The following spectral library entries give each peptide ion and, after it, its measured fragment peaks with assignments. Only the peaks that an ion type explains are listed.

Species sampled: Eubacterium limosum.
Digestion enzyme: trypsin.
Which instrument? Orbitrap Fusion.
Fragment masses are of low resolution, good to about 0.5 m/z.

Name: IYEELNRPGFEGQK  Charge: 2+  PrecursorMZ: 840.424
831.14 999 precursor-H2O^2+
918.52 702 y8 or b7
1032.60 353 y9
1256.67 372 y11-H2O
1257.74 440 y11-NH3
1274.71 301 y11
1348.80 448 b11
Estimated probability: 99%

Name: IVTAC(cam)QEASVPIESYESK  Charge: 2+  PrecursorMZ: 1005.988
613.33 52 y5
742.43 61 y6
873.51 96 b8
874.48 35 b8 iso1
942.57 62 b9-H2O
952.51 999 y8
953.51 626 y8 iso1
960.56 64 b9
1041.54 366 b10-H2O
1051.57 152 y9
1052.74 80 y9 iso1
1059.61 179 b10
1060.55 111 b10 iso1
1138.67 127 y10
1209.65 92 y11
1210.65 81 y11 iso1
1338.68 31 y12
1466.83 34 y13
1626.79 32 y14
1627.88 34 y14 iso1
Estimated probability: 99%

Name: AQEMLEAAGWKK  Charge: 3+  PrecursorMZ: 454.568
183.05 46 b2-NH3
200.12 82 b2
330.81 31 y6^2+
449.00 260 precursor-H2O^3+
517.45 124 y9^2+
573.03 90 y10-H2O^2+ or b5
582.00 999 y10^2+
Estimated probability: 99%